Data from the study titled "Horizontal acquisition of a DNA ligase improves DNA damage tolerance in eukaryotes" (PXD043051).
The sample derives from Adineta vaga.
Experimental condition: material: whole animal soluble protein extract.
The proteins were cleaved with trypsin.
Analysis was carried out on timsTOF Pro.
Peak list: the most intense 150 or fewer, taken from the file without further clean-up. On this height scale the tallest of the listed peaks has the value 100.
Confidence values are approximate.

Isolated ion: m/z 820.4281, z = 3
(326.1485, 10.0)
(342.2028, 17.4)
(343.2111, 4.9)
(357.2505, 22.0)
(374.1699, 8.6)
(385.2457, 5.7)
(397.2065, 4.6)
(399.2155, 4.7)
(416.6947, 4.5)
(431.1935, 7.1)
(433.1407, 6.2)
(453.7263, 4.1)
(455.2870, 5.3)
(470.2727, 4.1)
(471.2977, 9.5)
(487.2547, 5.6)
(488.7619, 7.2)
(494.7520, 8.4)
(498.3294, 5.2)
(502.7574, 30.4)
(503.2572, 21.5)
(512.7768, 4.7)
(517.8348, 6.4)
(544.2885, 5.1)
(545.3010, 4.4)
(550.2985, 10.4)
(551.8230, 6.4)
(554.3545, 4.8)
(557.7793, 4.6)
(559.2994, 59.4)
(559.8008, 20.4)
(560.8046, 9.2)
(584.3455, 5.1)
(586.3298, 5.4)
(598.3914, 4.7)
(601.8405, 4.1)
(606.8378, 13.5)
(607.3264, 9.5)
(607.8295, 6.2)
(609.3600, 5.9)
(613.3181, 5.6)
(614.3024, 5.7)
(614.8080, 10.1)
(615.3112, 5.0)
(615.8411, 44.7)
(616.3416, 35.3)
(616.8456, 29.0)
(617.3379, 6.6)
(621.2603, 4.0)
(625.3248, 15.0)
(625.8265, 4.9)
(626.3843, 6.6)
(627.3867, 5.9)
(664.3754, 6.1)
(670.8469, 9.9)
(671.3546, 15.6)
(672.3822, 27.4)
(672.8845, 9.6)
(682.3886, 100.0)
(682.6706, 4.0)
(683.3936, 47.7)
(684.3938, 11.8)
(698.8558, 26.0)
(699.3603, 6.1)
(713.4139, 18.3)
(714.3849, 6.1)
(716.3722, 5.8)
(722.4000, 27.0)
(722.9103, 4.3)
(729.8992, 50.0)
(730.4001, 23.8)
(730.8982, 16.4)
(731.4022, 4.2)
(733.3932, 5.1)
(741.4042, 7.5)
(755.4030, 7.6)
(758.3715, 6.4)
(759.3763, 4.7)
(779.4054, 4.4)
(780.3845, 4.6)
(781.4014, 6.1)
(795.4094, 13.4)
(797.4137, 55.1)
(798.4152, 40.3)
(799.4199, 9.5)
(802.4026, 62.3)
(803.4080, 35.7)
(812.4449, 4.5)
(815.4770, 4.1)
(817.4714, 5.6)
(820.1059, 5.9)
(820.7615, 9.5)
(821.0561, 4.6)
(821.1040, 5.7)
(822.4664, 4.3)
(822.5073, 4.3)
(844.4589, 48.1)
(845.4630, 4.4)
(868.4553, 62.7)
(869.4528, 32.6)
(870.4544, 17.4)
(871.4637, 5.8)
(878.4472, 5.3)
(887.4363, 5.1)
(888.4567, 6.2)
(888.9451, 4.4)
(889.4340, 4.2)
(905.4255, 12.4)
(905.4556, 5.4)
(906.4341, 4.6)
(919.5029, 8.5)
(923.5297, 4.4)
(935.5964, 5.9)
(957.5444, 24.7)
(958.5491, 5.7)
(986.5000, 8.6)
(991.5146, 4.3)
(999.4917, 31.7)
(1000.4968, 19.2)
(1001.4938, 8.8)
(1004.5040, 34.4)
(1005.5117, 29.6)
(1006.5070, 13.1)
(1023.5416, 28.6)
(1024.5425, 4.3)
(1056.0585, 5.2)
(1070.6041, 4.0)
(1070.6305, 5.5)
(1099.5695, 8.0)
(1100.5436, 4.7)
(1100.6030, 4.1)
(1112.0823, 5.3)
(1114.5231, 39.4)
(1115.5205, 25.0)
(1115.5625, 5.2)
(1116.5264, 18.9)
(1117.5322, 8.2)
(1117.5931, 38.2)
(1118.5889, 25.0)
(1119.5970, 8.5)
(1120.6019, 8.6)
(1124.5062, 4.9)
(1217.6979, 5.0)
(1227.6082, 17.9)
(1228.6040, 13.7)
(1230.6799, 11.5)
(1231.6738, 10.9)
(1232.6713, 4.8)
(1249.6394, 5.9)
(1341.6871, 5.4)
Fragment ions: 357.2505 (y3); 471.2977 (y4); 758.3715 (b7); 905.4255 (b8); 1004.5040 (b9); 502.7574 (b9^2); 1117.5931 (b10); 559.2994 (b10^2); 1230.6799 (b11); 615.8411 (b11^2); 672.3822 (b12^2); 729.8992 (b13^2); 795.4094 (b14^2); 888.4567 (b16^2); 1100.5436 (b20^2); 887.4363 (b8-18); 986.5000 (b9-18); 1099.5695 (b10-18); 550.2985 (b10-18^2); 606.8378 (b11-18^2); 607.3264 (b11-17^2); 326.1485 (int(NNP)); 342.2028 (int(IID)); 431.1935 (int(IDMA)); 433.1407 (int(DMAD)); 455.2870 (int(IIID)); 503.2572 (b9^2 13C); 559.8008 (b10^2 13C); 607.8295 (b11-17^2 13C); 616.3416 (b11^2 13C); 616.8456 (b11^2 13C2); 672.8845 (b12^2 13C); 730.4001 (b13^2 13C); 730.8982 (b13^2 13C2); 731.4022 (b13^2 13C3); 759.3763 (b7 13C); 906.4341 (b8 13C); 1005.5117 (b9 13C); 1006.5070 (b9 13C2); 1118.5889 (b10 13C); 1119.5970 (b10 13C2); 1120.6019 (b10 13C3); 1231.6738 (b11 13C); 1232.6713 (b11 13C2)
Likeliest peptide: EKVNDTAFVIIIDMADVNNPIK [0.90]
Precursor error: -6.2 ppm; Backbone bonds with an ion: 12 of 21; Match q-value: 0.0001; Neutral mass: 2458.262 Da; Residues whose order the peaks leave open: E1-A7, A15-D16, V17-N18, I21-K22